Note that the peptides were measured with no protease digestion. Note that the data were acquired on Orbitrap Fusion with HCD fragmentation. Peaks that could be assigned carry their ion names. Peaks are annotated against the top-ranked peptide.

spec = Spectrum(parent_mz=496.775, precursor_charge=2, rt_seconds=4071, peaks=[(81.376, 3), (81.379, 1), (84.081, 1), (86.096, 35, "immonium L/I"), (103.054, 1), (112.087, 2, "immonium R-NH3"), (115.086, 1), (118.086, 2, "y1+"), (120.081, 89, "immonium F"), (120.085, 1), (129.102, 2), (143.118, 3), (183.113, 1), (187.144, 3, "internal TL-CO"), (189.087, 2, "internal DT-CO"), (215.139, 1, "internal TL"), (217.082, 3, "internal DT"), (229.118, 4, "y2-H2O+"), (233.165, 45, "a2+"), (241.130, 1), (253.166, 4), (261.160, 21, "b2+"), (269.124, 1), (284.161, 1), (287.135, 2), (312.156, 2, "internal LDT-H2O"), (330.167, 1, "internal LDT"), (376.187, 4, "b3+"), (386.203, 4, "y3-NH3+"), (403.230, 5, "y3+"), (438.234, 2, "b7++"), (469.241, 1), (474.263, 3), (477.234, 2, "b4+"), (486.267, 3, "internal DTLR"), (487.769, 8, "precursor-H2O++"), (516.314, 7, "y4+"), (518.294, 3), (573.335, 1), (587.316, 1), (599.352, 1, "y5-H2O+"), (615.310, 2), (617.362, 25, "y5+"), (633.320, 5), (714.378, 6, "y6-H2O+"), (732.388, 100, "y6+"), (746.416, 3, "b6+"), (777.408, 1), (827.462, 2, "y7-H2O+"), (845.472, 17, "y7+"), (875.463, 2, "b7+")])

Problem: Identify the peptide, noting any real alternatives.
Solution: FLDTLREV, 99%

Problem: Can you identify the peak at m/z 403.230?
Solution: The peak at m/z 403.230 comes from y3+, that is, the last 3 residues (REV), charge 1+.